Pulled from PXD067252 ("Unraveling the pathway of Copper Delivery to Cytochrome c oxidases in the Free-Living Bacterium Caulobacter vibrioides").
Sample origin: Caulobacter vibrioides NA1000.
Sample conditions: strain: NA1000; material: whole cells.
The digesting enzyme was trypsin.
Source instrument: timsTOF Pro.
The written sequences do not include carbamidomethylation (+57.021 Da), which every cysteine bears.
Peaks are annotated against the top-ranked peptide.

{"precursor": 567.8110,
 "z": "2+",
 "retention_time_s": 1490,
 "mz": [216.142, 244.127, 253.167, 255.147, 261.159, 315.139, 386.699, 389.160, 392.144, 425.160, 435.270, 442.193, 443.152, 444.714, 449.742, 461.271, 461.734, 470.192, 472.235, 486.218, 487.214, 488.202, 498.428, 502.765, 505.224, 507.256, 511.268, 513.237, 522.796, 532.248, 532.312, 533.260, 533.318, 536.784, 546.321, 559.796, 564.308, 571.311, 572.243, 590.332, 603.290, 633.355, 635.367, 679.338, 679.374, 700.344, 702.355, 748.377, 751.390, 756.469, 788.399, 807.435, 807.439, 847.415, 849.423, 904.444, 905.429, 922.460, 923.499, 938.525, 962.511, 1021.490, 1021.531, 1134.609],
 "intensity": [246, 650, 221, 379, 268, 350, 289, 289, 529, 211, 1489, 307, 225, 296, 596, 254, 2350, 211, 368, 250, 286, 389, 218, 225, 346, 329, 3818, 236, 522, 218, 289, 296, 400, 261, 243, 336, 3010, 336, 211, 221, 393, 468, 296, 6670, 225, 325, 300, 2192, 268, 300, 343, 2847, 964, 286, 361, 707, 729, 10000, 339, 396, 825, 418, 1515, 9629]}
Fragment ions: 435.270: y3, 564.308: y4, 679.338: y5, 807.435: y6, 922.460: y7, 461.734: y7^2, 1021.531: y8, 511.268: y8^2, 571.311: b5, 700.344: b6, 847.415: b7, 904.444: y7-18, 905.429: y7-17, 472.235: b8-17^2, 1134.609: precursor, 244.127: internal-DK, 261.159: internal-FI, 392.144: internal-DEF, 505.224: internal-DEFI
Proposed sequence: IVDKDEFIR [confident]
Modified residues: none
Theoretical neutral mass: 1133.6081 Da
Mass error: -0.6 ppm
Matched intensity: 73%
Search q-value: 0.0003
Protein match: Acetyl-CoA acetyltransferase (CCNA_00544, A0A0H3C5Q0)
Organism: Caulobacter vibrioides
Observed mass: 1133.607 Da
Termini: one end was not made by the enzyme